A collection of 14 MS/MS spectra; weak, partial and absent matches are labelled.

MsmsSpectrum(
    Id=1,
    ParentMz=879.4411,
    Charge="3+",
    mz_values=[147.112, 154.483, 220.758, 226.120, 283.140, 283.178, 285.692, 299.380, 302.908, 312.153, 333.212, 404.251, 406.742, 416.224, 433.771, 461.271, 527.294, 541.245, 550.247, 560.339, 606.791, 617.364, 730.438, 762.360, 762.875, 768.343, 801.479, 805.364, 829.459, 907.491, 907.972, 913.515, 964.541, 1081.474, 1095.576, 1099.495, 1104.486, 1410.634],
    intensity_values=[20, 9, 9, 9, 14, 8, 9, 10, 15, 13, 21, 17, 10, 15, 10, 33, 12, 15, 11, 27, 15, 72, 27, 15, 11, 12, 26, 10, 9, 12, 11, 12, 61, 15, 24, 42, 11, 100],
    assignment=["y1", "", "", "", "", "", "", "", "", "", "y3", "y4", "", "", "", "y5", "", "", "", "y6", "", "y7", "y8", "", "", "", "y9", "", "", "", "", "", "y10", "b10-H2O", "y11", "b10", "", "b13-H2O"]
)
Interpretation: LPSFSSSYTELESIMYALGVGASVK (90%)
Mass error: -2.9 ppm | Matched intensity: 63% | Bonds covered: 11 of 24

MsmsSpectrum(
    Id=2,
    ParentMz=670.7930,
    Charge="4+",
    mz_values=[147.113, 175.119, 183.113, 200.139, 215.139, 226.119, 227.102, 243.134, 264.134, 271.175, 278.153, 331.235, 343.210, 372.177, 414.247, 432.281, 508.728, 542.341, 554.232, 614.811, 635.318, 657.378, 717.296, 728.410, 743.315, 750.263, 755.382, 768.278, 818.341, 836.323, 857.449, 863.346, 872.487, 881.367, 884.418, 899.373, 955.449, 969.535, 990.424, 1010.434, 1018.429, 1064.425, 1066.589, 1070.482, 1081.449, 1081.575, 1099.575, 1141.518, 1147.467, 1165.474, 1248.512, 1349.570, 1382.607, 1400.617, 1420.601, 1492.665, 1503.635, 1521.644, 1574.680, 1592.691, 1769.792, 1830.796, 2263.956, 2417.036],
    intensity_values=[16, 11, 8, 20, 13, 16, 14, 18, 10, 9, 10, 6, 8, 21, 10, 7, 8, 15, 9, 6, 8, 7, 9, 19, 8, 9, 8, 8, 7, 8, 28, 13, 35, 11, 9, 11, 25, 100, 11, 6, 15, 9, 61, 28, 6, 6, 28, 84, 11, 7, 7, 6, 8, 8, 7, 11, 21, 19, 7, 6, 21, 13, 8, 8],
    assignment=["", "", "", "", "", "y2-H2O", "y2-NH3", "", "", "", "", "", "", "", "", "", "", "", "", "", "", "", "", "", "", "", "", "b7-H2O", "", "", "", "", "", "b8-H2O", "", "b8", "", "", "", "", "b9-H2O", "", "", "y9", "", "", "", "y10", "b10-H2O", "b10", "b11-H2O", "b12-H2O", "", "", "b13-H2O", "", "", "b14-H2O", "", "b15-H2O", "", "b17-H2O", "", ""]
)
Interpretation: EDDSHTTLHETTATAHTYSSNHQP (60%)

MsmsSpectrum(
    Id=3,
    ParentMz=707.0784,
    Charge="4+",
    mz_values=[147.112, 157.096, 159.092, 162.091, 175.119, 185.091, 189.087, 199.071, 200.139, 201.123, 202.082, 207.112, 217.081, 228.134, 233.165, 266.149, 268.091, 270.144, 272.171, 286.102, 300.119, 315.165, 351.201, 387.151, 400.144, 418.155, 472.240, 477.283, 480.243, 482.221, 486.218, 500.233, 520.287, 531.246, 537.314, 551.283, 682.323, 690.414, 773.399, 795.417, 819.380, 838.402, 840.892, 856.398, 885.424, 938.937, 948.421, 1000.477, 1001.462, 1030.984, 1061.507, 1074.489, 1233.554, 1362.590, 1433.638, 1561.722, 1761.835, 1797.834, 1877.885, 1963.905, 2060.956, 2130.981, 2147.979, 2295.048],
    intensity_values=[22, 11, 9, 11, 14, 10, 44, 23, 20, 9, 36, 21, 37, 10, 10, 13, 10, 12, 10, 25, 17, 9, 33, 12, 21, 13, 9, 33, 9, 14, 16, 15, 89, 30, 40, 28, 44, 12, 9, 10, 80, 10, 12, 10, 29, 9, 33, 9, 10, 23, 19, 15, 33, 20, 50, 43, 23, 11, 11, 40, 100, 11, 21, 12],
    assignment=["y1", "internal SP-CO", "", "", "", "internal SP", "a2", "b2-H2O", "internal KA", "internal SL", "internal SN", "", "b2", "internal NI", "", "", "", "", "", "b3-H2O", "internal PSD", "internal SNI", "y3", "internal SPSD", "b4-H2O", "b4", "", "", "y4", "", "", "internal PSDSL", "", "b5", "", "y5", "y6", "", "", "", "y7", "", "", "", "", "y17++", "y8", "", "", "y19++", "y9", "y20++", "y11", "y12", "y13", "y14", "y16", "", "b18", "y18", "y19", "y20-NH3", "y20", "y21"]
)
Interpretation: DTSNIFSPSDSLKAEGDIEHMAEGFK (99%)
Mass error: -0.6 ppm | Matched intensity: 70% | Bonds covered: 20 of 25

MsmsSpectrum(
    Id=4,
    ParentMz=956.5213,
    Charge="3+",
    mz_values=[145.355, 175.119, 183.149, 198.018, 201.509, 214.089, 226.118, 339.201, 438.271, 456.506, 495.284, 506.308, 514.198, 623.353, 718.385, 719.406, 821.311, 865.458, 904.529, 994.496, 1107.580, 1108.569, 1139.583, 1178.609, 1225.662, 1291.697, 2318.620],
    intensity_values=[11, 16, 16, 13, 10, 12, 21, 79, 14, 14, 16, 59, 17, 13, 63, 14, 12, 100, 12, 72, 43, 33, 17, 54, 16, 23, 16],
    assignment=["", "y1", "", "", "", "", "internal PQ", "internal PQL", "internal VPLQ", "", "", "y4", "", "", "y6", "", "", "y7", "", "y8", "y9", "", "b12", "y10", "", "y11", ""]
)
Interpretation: GC(cam)VGLSAPQLGVPLQVLALEFPDALFR (90%)
Mass error: +0.2 ppm | Matched intensity: 71% | Bonds covered: 9 of 26

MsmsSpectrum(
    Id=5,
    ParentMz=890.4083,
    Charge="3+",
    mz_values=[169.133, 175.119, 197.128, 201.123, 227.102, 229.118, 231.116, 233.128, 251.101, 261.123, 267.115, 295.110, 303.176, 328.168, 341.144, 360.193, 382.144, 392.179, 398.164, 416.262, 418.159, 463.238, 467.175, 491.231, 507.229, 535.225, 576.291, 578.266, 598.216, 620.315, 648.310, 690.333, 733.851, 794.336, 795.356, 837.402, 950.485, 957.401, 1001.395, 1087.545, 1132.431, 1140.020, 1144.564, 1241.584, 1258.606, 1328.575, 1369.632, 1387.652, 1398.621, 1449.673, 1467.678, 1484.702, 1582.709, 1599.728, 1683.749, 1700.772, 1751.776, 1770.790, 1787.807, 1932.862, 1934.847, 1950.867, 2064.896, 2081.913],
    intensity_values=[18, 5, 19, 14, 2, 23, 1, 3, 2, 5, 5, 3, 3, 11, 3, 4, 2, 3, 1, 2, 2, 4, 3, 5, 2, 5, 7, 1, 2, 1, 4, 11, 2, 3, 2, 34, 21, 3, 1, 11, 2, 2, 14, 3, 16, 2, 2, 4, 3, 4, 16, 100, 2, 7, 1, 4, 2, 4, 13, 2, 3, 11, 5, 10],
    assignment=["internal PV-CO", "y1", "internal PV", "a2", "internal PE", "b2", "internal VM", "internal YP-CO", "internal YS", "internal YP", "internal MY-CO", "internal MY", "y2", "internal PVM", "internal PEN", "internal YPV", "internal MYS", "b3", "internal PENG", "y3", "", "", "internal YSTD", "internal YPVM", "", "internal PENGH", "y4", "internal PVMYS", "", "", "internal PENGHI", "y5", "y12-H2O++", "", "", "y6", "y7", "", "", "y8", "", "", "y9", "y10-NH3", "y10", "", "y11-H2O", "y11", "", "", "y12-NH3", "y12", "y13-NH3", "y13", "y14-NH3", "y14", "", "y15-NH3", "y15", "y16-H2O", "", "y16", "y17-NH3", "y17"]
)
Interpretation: VEYPVMYSTDPENGHIFNC(cam)IQR (99%)
Mass error: -0.7 ppm | Matched intensity: 92% | Bonds covered: 19 of 21 | Organism: Cricetulus griseus

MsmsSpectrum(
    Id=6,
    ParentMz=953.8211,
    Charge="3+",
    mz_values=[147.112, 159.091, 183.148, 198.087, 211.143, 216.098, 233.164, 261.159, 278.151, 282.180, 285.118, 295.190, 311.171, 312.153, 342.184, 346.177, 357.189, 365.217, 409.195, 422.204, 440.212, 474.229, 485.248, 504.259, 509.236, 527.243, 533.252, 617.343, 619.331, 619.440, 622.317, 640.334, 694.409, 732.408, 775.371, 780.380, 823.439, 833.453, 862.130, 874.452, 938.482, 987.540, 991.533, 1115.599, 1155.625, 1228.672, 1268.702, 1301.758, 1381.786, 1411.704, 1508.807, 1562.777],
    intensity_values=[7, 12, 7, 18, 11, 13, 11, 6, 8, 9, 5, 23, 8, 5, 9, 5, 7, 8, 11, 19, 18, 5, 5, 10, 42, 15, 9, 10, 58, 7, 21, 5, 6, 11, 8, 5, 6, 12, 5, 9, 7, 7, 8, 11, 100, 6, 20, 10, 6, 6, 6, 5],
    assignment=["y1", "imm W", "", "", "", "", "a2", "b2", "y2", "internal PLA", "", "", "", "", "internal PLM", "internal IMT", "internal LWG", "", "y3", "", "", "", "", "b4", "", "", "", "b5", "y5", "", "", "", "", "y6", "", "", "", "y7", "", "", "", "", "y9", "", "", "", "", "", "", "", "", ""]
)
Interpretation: FLWGIMTPLATAFGTSSSSATLPLMMK (90%)
Mass error: -0.2 ppm | Matched intensity: 29% | Bonds covered: 10 of 26 | Organism: Cricetulus griseus

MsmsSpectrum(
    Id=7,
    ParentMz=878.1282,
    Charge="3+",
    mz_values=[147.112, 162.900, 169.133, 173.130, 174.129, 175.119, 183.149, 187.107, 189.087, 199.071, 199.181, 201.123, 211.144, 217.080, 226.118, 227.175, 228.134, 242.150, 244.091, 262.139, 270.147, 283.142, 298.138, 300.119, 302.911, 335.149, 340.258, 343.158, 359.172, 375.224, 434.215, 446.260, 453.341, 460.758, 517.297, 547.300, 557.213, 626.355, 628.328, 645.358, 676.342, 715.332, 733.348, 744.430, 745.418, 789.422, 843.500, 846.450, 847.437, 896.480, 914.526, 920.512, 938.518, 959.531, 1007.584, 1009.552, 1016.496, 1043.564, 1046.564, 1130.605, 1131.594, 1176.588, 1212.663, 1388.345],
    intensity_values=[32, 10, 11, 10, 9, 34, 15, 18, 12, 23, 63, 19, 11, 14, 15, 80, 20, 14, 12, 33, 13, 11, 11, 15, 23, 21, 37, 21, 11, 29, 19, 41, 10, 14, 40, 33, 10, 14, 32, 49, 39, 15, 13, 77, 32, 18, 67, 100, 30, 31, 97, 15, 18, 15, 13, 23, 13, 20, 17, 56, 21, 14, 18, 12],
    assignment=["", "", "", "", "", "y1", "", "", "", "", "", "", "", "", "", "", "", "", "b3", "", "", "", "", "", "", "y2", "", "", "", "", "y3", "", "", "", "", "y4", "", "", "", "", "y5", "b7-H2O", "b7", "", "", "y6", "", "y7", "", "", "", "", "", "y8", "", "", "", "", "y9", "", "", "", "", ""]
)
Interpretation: GADFQTLPIGSSAIVESLGLELVC(cam)R (90%)
Mass error: +1.9 ppm | Matched intensity: 20% | Bonds covered: 11 of 24 | Organism: Cricetulus griseus

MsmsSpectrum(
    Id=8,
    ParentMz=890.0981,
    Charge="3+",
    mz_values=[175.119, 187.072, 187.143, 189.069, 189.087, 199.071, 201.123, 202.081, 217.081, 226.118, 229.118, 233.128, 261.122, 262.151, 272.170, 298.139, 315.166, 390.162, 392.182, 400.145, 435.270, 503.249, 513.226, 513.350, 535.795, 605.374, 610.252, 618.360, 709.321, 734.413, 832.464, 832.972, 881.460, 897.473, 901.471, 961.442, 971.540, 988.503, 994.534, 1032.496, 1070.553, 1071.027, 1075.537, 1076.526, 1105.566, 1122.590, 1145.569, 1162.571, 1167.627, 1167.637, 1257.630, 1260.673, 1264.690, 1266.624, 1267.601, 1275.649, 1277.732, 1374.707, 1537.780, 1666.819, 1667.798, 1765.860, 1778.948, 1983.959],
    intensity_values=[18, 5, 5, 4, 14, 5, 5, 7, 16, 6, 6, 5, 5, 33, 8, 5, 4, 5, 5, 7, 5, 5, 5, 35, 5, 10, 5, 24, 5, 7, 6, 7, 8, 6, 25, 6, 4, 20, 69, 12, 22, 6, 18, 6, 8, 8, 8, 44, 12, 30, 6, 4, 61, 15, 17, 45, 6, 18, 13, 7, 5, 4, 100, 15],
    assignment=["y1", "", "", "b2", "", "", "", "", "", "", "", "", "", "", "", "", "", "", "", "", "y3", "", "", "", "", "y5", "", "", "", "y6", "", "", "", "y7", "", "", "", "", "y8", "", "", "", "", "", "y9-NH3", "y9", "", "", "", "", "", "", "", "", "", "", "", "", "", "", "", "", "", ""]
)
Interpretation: GMLDVGDESLTDLEAQPYEAVFLR (90%)
Mass error: -0.5 ppm | Matched intensity: 15% | Bonds covered: 8 of 23

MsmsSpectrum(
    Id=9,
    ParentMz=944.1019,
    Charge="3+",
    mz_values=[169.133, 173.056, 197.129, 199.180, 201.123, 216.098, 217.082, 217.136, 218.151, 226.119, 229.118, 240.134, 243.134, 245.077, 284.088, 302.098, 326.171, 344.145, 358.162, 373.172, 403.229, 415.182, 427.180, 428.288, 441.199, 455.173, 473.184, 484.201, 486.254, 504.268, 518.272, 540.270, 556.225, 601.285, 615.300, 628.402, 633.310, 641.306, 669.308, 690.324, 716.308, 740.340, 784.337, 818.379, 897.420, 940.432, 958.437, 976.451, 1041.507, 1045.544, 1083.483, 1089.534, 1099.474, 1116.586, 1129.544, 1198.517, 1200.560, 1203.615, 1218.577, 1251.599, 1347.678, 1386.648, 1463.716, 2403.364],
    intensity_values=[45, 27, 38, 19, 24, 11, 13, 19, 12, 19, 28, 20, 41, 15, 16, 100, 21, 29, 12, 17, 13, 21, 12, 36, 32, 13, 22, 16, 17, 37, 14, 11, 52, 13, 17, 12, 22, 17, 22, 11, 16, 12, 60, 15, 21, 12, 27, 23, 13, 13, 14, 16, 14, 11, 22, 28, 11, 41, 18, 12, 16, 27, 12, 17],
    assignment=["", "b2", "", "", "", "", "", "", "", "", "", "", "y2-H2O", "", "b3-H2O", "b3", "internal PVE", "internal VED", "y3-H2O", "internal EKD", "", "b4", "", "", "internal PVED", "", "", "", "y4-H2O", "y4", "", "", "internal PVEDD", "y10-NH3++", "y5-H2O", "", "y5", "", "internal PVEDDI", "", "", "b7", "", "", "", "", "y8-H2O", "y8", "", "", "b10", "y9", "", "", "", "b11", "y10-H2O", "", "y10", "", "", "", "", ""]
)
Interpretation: DGELPVEDDIDLSDVELDDLEKDEL (90%)
Mass error: +0.8 ppm | Matched intensity: 46% | Bonds covered: 11 of 24

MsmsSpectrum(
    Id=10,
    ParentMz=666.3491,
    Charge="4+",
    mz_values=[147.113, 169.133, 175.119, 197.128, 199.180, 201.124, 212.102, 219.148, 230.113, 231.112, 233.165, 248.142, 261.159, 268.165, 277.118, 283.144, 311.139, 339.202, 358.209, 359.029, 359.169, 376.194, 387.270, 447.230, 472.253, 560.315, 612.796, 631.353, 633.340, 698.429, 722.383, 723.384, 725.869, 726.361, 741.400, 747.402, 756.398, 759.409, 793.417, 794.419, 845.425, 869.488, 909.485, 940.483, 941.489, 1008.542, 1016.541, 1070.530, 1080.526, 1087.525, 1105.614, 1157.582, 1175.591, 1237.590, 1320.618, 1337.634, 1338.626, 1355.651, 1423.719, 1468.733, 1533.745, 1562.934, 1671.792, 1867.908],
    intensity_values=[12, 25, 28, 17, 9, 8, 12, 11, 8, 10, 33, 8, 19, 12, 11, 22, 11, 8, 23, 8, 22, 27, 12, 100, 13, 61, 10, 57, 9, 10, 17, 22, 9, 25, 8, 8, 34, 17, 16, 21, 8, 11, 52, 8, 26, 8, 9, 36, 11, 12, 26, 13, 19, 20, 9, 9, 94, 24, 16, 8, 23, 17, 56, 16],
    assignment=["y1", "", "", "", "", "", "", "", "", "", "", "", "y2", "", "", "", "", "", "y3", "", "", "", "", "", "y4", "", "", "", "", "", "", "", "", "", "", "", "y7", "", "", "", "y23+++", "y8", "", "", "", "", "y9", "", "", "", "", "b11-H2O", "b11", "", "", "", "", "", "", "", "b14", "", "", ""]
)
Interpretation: KQKVEGSESTTPFNLFIGNLNPNK (90%)
Mass error: -3.4 ppm | Matched intensity: 14% | Bonds covered: 10 of 23
Probably mixed in: QFLSTHYNLHNLYGLTQAIASNR, 4+, precursor 666.09. Ions: y1 = 175.119; y3 = 376.194; y4 = 447.230; y5 = 560.315; y6 = 631.353; y7 = 759.409; b11 = 1355.651; b12 = 1468.733

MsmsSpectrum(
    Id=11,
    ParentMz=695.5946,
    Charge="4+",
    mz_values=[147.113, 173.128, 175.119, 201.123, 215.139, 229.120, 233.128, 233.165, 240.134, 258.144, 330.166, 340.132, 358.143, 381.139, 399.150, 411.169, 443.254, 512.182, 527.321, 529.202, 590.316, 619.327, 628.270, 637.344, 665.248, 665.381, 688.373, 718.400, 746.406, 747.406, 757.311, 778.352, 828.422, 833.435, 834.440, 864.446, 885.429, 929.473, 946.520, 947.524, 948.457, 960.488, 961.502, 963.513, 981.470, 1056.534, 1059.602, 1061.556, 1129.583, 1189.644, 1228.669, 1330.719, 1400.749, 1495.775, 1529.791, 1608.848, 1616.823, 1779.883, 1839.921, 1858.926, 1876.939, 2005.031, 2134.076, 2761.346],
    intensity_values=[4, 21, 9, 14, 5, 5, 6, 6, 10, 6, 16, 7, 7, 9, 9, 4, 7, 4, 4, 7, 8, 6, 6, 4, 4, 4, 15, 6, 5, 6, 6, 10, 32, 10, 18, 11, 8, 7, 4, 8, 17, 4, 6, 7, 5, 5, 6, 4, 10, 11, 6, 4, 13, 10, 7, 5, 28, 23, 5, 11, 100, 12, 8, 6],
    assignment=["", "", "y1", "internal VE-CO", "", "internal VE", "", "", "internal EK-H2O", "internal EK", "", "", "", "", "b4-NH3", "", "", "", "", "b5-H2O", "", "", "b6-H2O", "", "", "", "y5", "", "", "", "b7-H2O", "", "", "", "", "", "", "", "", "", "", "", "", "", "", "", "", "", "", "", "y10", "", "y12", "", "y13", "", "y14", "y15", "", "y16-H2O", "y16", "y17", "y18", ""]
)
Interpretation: QGETMVEKPYSEATAQLIDEEVRR (90%)
Mass error: -0.0 ppm | Matched intensity: 46% | Bonds covered: 10 of 23

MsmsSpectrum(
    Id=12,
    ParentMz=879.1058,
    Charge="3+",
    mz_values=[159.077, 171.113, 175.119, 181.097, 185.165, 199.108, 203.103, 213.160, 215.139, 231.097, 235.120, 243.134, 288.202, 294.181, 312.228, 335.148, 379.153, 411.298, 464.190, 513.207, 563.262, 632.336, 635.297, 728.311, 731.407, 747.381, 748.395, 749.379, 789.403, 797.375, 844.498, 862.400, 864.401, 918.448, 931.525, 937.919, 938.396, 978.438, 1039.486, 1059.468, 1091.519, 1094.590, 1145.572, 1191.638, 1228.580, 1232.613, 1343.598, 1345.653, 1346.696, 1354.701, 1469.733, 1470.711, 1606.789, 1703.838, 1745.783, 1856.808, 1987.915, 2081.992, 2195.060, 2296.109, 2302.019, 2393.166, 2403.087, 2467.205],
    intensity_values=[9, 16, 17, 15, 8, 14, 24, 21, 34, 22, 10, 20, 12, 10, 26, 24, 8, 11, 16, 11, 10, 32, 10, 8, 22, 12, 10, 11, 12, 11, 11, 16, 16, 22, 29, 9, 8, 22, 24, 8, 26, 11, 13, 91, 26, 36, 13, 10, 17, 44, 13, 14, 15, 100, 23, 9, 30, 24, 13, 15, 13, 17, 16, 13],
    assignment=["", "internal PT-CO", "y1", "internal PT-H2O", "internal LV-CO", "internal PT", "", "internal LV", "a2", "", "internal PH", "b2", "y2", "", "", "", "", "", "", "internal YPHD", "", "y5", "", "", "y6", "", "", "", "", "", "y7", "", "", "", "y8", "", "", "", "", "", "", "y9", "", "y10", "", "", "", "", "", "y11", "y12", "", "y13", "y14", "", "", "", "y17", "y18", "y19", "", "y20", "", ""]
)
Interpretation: IEPTLSQYPHDYPYSLVSQELR (99%)
Mass error: -0.4 ppm | Matched intensity: 50% | Bonds covered: 16 of 21

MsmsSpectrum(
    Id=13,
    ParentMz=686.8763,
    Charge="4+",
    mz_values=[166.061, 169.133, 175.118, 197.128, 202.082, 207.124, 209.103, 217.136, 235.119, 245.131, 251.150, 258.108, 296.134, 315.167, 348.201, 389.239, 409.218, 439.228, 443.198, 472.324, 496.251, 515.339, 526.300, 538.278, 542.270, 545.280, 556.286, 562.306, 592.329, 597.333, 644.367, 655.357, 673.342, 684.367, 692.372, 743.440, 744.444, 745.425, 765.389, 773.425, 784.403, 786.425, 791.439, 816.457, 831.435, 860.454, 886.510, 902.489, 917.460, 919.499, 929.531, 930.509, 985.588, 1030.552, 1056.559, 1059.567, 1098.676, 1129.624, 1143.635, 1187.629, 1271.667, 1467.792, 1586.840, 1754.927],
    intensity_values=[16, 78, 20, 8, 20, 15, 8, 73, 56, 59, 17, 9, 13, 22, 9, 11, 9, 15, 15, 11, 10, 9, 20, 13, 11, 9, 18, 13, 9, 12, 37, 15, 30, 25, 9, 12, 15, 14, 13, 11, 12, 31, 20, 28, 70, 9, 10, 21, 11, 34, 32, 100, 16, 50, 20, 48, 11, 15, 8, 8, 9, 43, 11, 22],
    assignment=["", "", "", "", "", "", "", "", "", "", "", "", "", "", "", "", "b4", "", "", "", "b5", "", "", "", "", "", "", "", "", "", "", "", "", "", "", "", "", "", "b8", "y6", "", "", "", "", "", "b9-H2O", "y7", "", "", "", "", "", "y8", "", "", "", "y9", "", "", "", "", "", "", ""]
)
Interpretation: TVAHSPTALISGGTDTHLVIRPLMEK (90%)
Mass error: +2.6 ppm | Matched intensity: 6% | Bonds covered: 7 of 25 | Organism: Cricetulus griseus

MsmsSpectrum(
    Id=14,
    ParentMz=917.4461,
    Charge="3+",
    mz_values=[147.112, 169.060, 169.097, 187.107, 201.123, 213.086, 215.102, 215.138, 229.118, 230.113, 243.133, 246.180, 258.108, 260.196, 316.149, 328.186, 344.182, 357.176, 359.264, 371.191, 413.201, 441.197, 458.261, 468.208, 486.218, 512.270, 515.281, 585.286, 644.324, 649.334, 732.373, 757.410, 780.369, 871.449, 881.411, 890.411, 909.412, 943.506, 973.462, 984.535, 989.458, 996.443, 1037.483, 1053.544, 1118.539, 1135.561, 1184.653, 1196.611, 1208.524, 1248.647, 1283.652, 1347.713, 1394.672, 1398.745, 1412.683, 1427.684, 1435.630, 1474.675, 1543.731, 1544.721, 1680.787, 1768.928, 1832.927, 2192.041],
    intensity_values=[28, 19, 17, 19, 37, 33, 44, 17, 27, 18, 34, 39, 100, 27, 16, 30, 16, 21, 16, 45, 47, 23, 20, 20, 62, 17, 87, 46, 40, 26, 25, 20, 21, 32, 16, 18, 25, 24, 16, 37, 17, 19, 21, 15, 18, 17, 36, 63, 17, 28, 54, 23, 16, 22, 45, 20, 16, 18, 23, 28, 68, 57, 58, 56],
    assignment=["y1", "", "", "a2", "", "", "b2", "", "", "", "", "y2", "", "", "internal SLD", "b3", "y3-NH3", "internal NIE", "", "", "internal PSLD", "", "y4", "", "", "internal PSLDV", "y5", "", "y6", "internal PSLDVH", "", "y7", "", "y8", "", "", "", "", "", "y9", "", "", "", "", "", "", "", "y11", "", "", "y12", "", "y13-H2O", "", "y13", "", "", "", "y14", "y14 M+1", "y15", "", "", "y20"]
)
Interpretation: VDLETPSLDVHMESPDINIEGPDVK selected as M+1 (90%)
Matched intensity: 45% | Bonds covered: 16 of 24

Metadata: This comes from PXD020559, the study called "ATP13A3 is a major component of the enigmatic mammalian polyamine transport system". Species of origin: Cricetulus griseus. enzyme=trypsin. Instrument of acquisition: Q Exactive HF. The software merged each recognised isotope cluster into one peak at charge 1.